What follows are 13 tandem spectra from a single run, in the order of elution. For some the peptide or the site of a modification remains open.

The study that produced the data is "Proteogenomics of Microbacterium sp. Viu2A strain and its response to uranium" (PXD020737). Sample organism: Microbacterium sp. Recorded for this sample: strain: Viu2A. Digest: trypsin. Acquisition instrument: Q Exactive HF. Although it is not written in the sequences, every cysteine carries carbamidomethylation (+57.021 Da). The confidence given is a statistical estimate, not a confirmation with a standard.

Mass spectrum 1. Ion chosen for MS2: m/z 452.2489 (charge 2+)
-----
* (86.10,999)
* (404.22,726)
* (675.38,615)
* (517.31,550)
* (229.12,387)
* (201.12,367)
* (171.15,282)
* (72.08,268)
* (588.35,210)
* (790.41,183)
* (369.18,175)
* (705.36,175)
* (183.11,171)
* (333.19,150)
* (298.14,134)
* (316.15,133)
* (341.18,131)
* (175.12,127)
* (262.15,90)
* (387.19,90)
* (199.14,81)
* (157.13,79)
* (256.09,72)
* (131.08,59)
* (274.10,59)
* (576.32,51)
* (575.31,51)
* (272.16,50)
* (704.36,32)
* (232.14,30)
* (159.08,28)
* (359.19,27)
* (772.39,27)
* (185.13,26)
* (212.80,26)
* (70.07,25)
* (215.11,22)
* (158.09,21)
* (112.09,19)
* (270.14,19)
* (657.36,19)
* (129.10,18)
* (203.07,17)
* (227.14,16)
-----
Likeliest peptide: LDSAIATGR
Reliability: 99%
PTMs: none; Monoisotopic mass: 902.4821 Da
Peak labels:
-----
* (86.10,999) "immonium L/I"
* (404.22,726) "y4"
* (675.38,615) "y7"
* (517.31,550) "y5"
* (229.12,387) "b2"
* (201.12,367) "a2"
* (171.15,282) "unknown"
* (72.08,268) "unknown"
* (588.35,210) "y6"
* (790.41,183) "y8"
* (369.18,175) "b4-H2O"
* (705.36,175) "unknown"
* (183.11,171) "unknown"
* (333.19,150) "y3"
* (298.14,134) "b3-H2O"
* (316.15,133) "b3"
* (341.18,131) "unknown"
* (175.12,127) "y1"
* (262.15,90) "unknown"
* (387.19,90) "b4"
* (199.14,81) "unknown"
* (157.13,79) "internal-AI-CO"
* (256.09,72) "internal-DSA-H2O"
* (131.08,59) "internal-SA-CO"
* (274.10,59) "internal-DSA"
* (576.32,51) "unknown"
* (575.31,51) "unknown"
* (272.16,50) "internal-SAI"
* (704.36,32) "unknown"
* (232.14,30) "y2"
* (159.08,28) "internal-SA"
* (359.19,27) "a4"
* (772.39,27) "y8-H2O"
* (185.13,26) "internal-AI"
* (212.80,26) "unknown"
* (70.07,25) "unknown"
* (215.11,22) "y2-NH3"
* (158.09,21) "y1-NH3"
* (112.09,19) "immonium R-NH3"
* (270.14,19) "unknown"
* (657.36,19) "y7-H2O"
* (129.10,18) "unknown"
* (203.07,17) "internal-DS"
* (227.14,16) "unknown"
-----

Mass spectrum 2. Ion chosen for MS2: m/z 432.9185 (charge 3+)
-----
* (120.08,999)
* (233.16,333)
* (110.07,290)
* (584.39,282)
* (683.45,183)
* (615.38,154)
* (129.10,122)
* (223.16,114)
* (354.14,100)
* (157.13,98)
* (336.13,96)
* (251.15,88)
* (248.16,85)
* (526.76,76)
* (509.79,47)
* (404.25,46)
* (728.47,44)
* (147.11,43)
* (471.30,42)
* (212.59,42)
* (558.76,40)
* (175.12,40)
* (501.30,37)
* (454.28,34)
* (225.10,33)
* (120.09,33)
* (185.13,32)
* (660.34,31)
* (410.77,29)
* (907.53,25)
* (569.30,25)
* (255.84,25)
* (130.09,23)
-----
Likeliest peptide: FIESHVLARPK
Reliability: 99%
PTMs: none; Monoisotopic mass: 1295.7350 Da
Peak labels:
-----
* (120.08,999) "immonium F"
* (233.16,333) "a2"
* (110.07,290) "immonium H"
* (584.39,282) "y5"
* (683.45,183) "y6"
* (615.38,154) "unknown"
* (129.10,122) "y1-H2O"
* (223.16,114) "unknown"
* (354.14,100) "internal-ESH"
* (157.13,98) "internal-LA-CO"
* (336.13,96) "internal-ESH-H2O"
* (251.15,88) "unknown"
* (248.16,85) "unknown"
* (526.76,76) "unknown"
* (509.79,47) "y9-H2O^2"
* (404.25,46) "unknown"
* (728.47,44) "unknown"
* (147.11,43) "y1"
* (471.30,42) "y4"
* (212.59,42) "unknown"
* (558.76,40) "unknown"
* (175.12,40) "unknown"
* (501.30,37) "unknown"
* (454.28,34) "y8^2"
* (225.10,33) "internal-SH"
* (120.09,33) "unknown"
* (185.13,32) "internal-LA"
* (660.34,31) "unknown"
* (410.77,29) "unknown"
* (907.53,25) "unknown"
* (569.30,25) "unknown"
* (255.84,25) "unknown"
* (130.09,23) "y1-NH3"
-----

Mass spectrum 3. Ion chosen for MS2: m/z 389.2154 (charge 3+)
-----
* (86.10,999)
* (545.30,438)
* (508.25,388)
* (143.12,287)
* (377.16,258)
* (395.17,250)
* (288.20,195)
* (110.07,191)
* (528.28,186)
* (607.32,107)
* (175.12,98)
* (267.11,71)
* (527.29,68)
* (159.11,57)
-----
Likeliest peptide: HEQLIQEIR
Reliability: 99%
PTMs: none; Monoisotopic mass: 1164.6251 Da
Peak labels:
-----
* (86.10,999) "immonium L/I"
* (545.30,438) "y4"
* (508.25,388) "b4"
* (143.12,287) "unknown"
* (377.16,258) "b3-H2O"
* (395.17,250) "b3"
* (288.20,195) "y2"
* (110.07,191) "immonium H"
* (528.28,186) "y4-NH3"
* (607.32,107) "unknown"
* (175.12,98) "y1"
* (267.11,71) "b2"
* (527.29,68) "y4-H2O"
* (159.11,57) "unknown"
-----

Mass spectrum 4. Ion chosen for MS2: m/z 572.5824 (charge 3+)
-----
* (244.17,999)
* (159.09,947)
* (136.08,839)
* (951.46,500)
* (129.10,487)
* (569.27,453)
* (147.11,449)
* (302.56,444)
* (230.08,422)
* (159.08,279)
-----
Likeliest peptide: NDDYAWGPHDTEAPK
Reliability: 90%
PTMs: none; Monoisotopic mass: 1714.7223 Da
Peak labels:
-----
* (244.17,999) "y2"
* (159.09,947) "immonium W"
* (136.08,839) "immonium Y"
* (951.46,500) "y9"
* (129.10,487) "y1-H2O"
* (569.27,453) "y10^2"
* (147.11,449) "y1"
* (302.56,444) "unknown"
* (230.08,422) "b2"
* (159.08,279) "unknown"
-----

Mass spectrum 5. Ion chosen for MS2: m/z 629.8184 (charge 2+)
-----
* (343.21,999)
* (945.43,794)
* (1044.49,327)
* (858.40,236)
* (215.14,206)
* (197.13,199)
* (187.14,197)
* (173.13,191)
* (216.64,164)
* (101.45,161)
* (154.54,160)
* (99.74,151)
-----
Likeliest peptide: ITVSDDVADPAR
Reliability: 90%
PTMs: none; Monoisotopic mass: 1257.6201 Da
Peak labels:
-----
* (343.21,999) "y3"
* (945.43,794) "y9"
* (1044.49,327) "y10"
* (858.40,236) "y8"
* (215.14,206) "b2"
* (197.13,199) "b2-H2O"
* (187.14,197) "a2"
* (173.13,191) "unknown"
* (216.64,164) "unknown"
* (101.45,161) "unknown"
* (154.54,160) "unknown"
* (99.74,151) "unknown"
-----

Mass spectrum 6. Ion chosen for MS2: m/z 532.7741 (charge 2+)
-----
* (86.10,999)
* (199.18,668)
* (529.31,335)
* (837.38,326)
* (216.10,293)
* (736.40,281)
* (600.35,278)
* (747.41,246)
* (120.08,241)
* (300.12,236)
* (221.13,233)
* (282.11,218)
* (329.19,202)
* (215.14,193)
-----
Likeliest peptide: DTTFASIPGR
Reliability: 90%
PTMs: none; Monoisotopic mass: 1063.5298 Da
Peak labels:
-----
* (86.10,999) "immonium L/I"
* (199.18,668) "unknown"
* (529.31,335) "y5"
* (837.38,326) "unknown"
* (216.10,293) "unknown"
* (736.40,281) "unknown"
* (600.35,278) "y6"
* (747.41,246) "y7"
* (120.08,241) "immonium F"
* (300.12,236) "b3-H2O"
* (221.13,233) "unknown"
* (282.11,218) "unknown"
* (329.19,202) "y3"
* (215.14,193) "unknown"
-----

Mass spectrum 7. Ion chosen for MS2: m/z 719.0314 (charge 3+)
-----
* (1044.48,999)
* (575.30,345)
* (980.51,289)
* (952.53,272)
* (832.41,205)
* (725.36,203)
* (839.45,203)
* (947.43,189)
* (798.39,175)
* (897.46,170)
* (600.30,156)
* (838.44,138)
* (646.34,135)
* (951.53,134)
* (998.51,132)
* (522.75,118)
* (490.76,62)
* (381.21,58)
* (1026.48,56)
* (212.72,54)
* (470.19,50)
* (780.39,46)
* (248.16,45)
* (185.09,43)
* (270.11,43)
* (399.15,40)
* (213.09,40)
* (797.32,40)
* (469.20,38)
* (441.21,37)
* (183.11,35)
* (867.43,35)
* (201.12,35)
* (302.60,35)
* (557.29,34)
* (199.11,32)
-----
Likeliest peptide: LDDKGAPTVTIPDGEAPTETK
Reliability: 99%
PTMs: none; Monoisotopic mass: 2154.0692 Da
Peak labels:
-----
* (1044.48,999) "y10"
* (575.30,345) "y5"
* (980.51,289) "b10-H2O"
* (952.53,272) "unknown"
* (832.41,205) "y8"
* (725.36,203) "unknown"
* (839.45,203) "unknown"
* (947.43,189) "y9"
* (798.39,175) "b8"
* (897.46,170) "b9"
* (600.30,156) "b6"
* (838.44,138) "unknown"
* (646.34,135) "y6"
* (951.53,134) "unknown"
* (998.51,132) "b10"
* (522.75,118) "y10^2"
* (490.76,62) "b10-H2O^2"
* (381.21,58) "unknown"
* (1026.48,56) "y10-H2O"
* (212.72,54) "unknown"
* (470.19,50) "internal-PDGEA"
* (780.39,46) "b8-H2O"
* (248.16,45) "y2"
* (185.09,43) "internal-PD-CO"
* (270.11,43) "internal-PDG"
* (399.15,40) "internal-PDGE"
* (213.09,40) "internal-PD"
* (797.32,40) "unknown"
* (469.20,38) "unknown"
* (441.21,37) "unknown"
* (183.11,35) "unknown"
* (867.43,35) "unknown"
* (201.12,35) "a2"
* (302.60,35) "unknown"
* (557.29,34) "y5-H2O"
* (199.11,32) "internal-PT"
-----

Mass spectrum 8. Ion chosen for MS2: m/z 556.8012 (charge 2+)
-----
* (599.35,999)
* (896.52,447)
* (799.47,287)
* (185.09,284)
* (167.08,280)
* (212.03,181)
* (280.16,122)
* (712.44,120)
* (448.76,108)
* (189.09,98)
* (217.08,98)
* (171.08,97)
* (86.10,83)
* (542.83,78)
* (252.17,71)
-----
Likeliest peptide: TDPSLPEVVR
Reliability: 90%
PTMs: none; Monoisotopic mass: 1111.5873 Da
Peak labels:
-----
* (599.35,999) "y5"
* (896.52,447) "y8"
* (799.47,287) "y7"
* (185.09,284) "internal-PS"
* (167.08,280) "internal-PS-H2O"
* (212.03,181) "unknown"
* (280.16,122) "unknown"
* (712.44,120) "y6"
* (448.76,108) "y8^2"
* (189.09,98) "a2"
* (217.08,98) "b2"
* (171.08,97) "unknown"
* (86.10,83) "immonium L/I"
* (542.83,78) "unknown"
* (252.17,71) "unknown"
-----

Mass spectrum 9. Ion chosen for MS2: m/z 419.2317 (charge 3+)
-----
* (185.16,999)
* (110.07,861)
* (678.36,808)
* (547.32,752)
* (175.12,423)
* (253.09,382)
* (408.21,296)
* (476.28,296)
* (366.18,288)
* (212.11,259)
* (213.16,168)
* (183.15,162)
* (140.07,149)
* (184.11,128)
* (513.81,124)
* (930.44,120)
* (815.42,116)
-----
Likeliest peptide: VILDHMASLTR
Reliability: 99%
PTMs: none; Monoisotopic mass: 1254.6754 Da
Peak labels:
-----
* (185.16,999) "a2"
* (110.07,861) "immonium H"
* (678.36,808) "y6"
* (547.32,752) "y5"
* (175.12,423) "y1"
* (253.09,382) "internal-DH"
* (408.21,296) "y7^2"
* (476.28,296) "y4"
* (366.18,288) "internal-LDH"
* (212.11,259) "unknown"
* (213.16,168) "b2"
* (183.15,162) "unknown"
* (140.07,149) "unknown"
* (184.11,128) "unknown"
* (513.81,124) "unknown"
* (930.44,120) "y8"
* (815.42,116) "y7"
-----

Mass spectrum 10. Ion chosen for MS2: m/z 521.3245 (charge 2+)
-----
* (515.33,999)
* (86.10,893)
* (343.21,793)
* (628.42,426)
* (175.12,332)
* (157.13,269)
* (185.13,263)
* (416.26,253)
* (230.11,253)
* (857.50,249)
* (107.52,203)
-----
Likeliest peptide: LATQIVAGLR
Reliability: 99%
PTMs: none; Monoisotopic mass: 1040.6342 Da
Peak labels:
-----
* (515.33,999) "y5"
* (86.10,893) "immonium L/I"
* (343.21,793) "unknown"
* (628.42,426) "y6"
* (175.12,332) "y1"
* (157.13,269) "a2"
* (185.13,263) "b2"
* (416.26,253) "y4"
* (230.11,253) "internal-TQ"
* (857.50,249) "unknown"
* (107.52,203) "unknown"
-----

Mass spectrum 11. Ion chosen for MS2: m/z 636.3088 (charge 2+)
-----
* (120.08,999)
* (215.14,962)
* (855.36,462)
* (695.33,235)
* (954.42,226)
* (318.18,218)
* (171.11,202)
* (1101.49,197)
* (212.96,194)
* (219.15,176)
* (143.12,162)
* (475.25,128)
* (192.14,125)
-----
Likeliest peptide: VAFVCGYGDVGK
Reliability: 90%
PTMs: only the fixed ones; Monoisotopic mass: 1270.6016 Da
Peak labels:
-----
* (120.08,999) "immonium F"
* (215.14,962) "unknown"
* (855.36,462) "y8"
* (695.33,235) "y7"
* (954.42,226) "y9"
* (318.18,218) "b3"
* (171.11,202) "b2"
* (1101.49,197) "y10"
* (212.96,194) "unknown"
* (219.15,176) "unknown"
* (143.12,162) "a2"
* (475.25,128) "y5"
* (192.14,125) "unknown"
-----

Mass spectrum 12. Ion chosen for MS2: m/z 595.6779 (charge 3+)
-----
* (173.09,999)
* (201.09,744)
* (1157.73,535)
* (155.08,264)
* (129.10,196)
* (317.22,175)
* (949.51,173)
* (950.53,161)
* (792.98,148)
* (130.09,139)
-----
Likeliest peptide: AELANEPFKLELIGLK
Reliability: 60%
Peak labels:
-----
* (173.09,999) "a2"
* (201.09,744) "b2"
* (1157.73,535) "y10"
* (155.08,264) "unknown"
* (129.10,196) "y1-H2O"
* (317.22,175) "y3"
* (949.51,173) "unknown"
* (950.53,161) "unknown"
* (792.98,148) "y14^2"
* (130.09,139) "y1-NH3"
-----

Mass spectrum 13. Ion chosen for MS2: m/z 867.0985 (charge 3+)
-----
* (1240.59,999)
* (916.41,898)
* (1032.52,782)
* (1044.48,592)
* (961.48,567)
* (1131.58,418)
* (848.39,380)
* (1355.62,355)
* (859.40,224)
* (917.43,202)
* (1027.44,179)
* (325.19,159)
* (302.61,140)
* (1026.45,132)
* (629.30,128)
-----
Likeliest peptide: FYHLDTAIAVLDPVQGTENGGPER
Reliability: 90%
PTMs: none; Monoisotopic mass: 2598.2714 Da
Peak labels:
-----
* (1240.59,999) "y12"
* (916.41,898) "y9"
* (1032.52,782) "b9"
* (1044.48,592) "y10"
* (961.48,567) "b8"
* (1131.58,418) "b10"
* (848.39,380) "b7"
* (1355.62,355) "y13"
* (859.40,224) "y8"
* (917.43,202) "unknown"
* (1027.44,179) "y10-NH3"
* (325.19,159) "internal-PVQ"
* (302.61,140) "unknown"
* (1026.45,132) "y10-H2O"
* (629.30,128) "y6"
-----